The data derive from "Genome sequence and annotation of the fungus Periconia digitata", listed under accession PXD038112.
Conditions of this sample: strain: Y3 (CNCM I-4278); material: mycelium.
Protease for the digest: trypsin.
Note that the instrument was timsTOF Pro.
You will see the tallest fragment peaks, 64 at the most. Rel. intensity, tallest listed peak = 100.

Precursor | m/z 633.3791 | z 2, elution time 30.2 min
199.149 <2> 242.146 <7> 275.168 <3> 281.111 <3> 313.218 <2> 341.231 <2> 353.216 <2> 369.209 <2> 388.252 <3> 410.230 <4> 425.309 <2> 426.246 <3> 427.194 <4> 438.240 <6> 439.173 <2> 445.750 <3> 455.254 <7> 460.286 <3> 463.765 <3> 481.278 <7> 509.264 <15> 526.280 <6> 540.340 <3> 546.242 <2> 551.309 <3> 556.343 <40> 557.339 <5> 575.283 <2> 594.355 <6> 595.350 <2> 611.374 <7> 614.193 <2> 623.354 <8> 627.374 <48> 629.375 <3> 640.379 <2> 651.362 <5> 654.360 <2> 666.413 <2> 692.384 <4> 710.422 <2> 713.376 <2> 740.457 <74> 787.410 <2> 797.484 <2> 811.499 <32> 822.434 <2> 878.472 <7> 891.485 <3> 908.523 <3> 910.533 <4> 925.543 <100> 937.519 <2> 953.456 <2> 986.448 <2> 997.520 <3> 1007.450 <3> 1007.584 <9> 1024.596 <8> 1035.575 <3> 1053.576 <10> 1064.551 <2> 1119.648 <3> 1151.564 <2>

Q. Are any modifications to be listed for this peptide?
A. No reportable modification.

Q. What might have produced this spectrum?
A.
1. AGLVNAIAPALQK	near certain

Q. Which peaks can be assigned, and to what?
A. 275.168 y2, 388.252 y3, 556.343 y5, 627.374 y6, 740.457 y7, 811.499 y8, 925.543 y9, 1024.596 y10, 242.146 b3, 455.254 b5, 710.422 b8, 1119.648 b12, 908.523 y9-NH3, 1007.584 y10-NH3, 438.240 b5-NH3, 509.264 b6-NH3, 353.216 internal AIAP

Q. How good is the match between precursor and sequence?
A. Using the theoretical m/z of 633.3824, one obtains an error of -5.3 ppm.

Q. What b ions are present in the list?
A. b3, b5, b8 and b12.

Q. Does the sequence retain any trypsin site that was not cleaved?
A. It has none.

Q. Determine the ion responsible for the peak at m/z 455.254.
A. The annotation at m/z 455.254 is b5, which stands for the first 5 residues (AGLVN), charge 1+.